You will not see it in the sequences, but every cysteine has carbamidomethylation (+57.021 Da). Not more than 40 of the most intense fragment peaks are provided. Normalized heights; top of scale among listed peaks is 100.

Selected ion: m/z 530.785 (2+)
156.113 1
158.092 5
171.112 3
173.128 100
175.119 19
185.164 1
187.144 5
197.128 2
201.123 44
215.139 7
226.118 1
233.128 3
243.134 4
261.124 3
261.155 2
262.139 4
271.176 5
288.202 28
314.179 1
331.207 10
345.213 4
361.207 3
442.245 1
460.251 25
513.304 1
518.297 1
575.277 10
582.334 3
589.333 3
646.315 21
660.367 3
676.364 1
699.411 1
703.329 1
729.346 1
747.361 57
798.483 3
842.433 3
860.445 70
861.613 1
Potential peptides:
* TVITADEGVR [0.99]
PTMs: none
Calculated mass: 1059.5560 Da
Explained intensity: 82%
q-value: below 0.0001
Protein match: Acetyl-coenzyme A synthetase 2 (acsA2, Q9HV66)
Residues: 181-190
Organism: Pseudomonas aeruginosa
Measured neutral mass: 1059.555 Da
Order taken from the database: T1-V2, G8-V9
Peak labels:
175.119  y1
331.207  y3
460.251  y4
575.277  y5
646.315  y6
747.361  y7
860.445  y8
201.123  b2
158.092  y1-NH3
314.179  y3-NH3
729.346  y7-H2O
842.433  y8-H2O
173.128  a2
187.144  int(IT-CO)
197.128  int(IT-H2O)
215.139  int(IT)

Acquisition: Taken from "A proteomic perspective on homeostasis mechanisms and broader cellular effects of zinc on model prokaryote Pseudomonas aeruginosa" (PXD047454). The sample derives from Pseudomonas aeruginosa PAO1. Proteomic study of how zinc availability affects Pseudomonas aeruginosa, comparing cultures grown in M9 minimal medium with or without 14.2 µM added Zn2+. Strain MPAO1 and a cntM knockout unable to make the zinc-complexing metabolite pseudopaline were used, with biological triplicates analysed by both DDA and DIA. Sample conditions: material: cells; medium: M9 minimal medium; time: 16 h (mid-log phase). Proteins were proteolysed with trypsin. The peptides were measured on Q Exactive.